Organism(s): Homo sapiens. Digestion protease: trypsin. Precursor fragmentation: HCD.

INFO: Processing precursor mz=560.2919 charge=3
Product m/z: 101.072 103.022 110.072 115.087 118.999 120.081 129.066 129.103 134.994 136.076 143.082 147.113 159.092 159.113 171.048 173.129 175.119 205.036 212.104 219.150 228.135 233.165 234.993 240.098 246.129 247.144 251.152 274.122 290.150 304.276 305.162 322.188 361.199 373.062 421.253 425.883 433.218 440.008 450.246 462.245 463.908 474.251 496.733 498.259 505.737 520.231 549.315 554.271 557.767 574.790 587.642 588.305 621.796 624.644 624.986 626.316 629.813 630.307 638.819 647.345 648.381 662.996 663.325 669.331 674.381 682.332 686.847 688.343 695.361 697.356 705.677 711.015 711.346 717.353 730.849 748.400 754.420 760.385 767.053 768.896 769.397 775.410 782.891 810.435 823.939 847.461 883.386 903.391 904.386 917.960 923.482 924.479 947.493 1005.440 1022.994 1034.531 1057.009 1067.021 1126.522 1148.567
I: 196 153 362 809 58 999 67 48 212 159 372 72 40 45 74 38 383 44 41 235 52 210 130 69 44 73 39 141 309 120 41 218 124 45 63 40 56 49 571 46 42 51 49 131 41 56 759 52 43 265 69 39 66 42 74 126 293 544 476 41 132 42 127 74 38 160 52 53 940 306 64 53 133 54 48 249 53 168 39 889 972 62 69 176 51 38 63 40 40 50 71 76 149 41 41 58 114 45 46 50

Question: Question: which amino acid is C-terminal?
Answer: The residue is arginine (R).

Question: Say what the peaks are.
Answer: 175.119 -> y(1); 361.199 -> y(2); 498.259 -> y(3); 626.316 -> y(4); 697.356 -> y(5); 810.435 -> y(6); 947.493 -> y(7); 474.251 -> y(7)++; 1034.531 -> y(8); 1148.567 -> y(9); 574.790 -> y(9)++; 638.819 -> y(10)++; 695.361 -> y(11)++; 463.908 -> y(11)+++; 768.896 -> y(12)++; 143.082 -> b(1); 290.150 -> b(2); 629.813 -> y(10)-H2O++; 630.307 -> y(10)-NH3++; 686.847 -> y(11)-NH3++; 760.385 -> y(12)-NH3++; 115.087 -> a(1); 251.152 -> internal-HL; 322.188 -> internal-HLA; 450.246 -> internal-HLAQ; 101.072 -> Imm-Q; 110.072 -> Imm-H; 120.081 -> Imm-F; 159.092 -> Imm-W; 769.397 -> y(12)++ M+1

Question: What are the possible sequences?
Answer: [+43.0058]-VFIQNSHLAQHWR (confidence 0.99)